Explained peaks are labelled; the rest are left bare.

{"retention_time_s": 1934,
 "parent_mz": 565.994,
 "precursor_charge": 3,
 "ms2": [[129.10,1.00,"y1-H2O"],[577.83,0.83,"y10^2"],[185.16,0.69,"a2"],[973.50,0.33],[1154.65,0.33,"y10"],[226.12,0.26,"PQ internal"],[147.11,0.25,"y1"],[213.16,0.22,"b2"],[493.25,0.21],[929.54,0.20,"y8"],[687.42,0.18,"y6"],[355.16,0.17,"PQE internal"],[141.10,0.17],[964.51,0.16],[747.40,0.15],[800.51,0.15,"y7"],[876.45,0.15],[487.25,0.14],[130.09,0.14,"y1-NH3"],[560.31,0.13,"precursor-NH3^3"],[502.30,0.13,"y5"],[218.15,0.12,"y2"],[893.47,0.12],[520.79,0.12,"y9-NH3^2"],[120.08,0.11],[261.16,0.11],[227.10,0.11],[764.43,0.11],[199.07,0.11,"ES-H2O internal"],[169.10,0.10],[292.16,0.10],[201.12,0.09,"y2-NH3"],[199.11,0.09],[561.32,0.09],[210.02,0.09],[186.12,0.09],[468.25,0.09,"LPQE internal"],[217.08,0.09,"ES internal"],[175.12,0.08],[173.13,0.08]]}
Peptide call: LVESLPQEIK[+57.0215]ANVAK 0.90
Molecular formula: C75H130N20O24
Matched intensity: 67%
Bonds covered: 8 of 14
Protein match: Large ribosomal subunit protein bL12m (MRPL12, P52815)
Observed mass: 1694.960 Da

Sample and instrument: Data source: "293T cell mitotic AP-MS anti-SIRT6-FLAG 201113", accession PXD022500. Sample source (organism): Homo sapiens. The study asks how SIRT6 and the anaphase-promoting complex (APC/C) regulate each other during mitosis. HEK293T cells stably expressing FLAG-tagged SIRT6 or an empty vector were arrested in mitosis with paclitaxel, and anti-FLAG immunoprecipitates were analysed by affinity purification mass spectrometry to find SIRT6 interaction partners. Sample conditions: strain: HEK293T; material: cells; treatment: paclitaxel (mitotic arrest); time: mitosis; medium: DMEM with 10% fetal bovine serum; extract: anti-FLAG immunoprecipitation, in-gel digest. Proteins were proteolysed with trypsin. Spectra were acquired by HCD fragmentation; the instrument was Q Exactive HF.